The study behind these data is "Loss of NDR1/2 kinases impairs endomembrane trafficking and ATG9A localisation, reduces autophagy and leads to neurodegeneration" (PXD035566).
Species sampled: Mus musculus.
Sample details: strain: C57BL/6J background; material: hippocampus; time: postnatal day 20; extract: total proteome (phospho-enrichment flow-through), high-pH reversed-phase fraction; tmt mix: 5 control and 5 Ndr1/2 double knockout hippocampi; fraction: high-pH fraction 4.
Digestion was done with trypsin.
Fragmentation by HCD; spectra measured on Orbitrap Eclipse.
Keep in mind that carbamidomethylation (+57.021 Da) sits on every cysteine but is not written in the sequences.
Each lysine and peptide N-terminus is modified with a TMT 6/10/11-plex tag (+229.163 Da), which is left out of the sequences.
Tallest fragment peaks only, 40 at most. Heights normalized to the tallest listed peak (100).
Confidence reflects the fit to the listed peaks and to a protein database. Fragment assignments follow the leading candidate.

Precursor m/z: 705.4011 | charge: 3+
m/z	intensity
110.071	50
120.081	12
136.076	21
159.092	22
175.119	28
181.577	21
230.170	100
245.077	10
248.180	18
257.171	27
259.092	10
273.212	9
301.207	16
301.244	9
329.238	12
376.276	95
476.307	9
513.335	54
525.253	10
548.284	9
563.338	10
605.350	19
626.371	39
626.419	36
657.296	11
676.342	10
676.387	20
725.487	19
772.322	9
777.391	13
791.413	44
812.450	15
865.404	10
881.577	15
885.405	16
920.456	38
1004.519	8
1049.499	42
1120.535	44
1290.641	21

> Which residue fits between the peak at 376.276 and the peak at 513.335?
Spacing 137.059 -> histidine (H), residue mass 137.059.

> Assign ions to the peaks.
230.170: whole tag
376.276: y1
513.335: y2
110.071: imm H
791.413: b5
1120.535: b8
1049.499: b7
920.456: b6
626.419: y3
257.171: y2^2
1290.641: b10
676.387: b4
725.487: y4
605.350: b3
881.577: y6
329.238: b1
120.081: imm F
259.092: int. EE
245.077: int. N[+0.9840]E
301.244: a1
476.307: b2

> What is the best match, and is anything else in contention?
{"VFEAN[+0.9840]EEALGVVLHK": "99%"}

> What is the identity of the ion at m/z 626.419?
The m/z 626.419 peak is y3, meaning the last 3 residues (LHK), charge 1+.

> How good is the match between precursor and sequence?
The calculated m/z is 705.4014, so the error is -0.5 ppm.

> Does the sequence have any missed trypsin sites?
Zero missed sites.

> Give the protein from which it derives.
Mitochondrial import inner membrane translocase subunit TIM44 (Timm44, O35857), residues 223 to 237.